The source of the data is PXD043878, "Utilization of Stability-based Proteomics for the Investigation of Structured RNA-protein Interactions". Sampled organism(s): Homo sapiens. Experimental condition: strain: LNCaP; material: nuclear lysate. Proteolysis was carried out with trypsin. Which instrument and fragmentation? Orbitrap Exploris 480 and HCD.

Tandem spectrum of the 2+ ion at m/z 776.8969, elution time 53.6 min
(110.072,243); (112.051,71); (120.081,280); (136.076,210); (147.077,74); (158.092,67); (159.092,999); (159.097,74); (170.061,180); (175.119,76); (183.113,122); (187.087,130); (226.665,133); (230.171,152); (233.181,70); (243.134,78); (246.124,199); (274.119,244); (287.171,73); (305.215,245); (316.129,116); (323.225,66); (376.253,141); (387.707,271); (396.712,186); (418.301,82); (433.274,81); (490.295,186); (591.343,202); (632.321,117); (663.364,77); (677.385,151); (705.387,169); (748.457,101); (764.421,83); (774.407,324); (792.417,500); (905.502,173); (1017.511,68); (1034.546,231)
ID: [TMTpro]-ANTNSLEVSWGA
Estimated confidence: 99%
Modified residues: a TMTpro tag on the N-terminus
Theoretical neutral mass: 1551.7854 Da
Precursor mass error: -3.9 ppm
Share of listed intensity explained: 56%
Cleavages seen: 8 of 11
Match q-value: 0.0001
Species: Homo sapiens
Measured neutral mass: 1551.779 Da
Peak annotations: 147.077 = y2; 159.092 = imm W; 243.134 = LE internal; 246.124 = SW-CO internal; 274.119 = SW internal; 305.215 = intact tag; 376.253 = b1; 490.295 = b2; 591.343 = b3; 705.387 = b4; 764.421 = a5; 774.407 = b5-H2O; 792.417 = b5; 905.502 = b6; 1017.511 = b7-NH3; 1034.546 = b7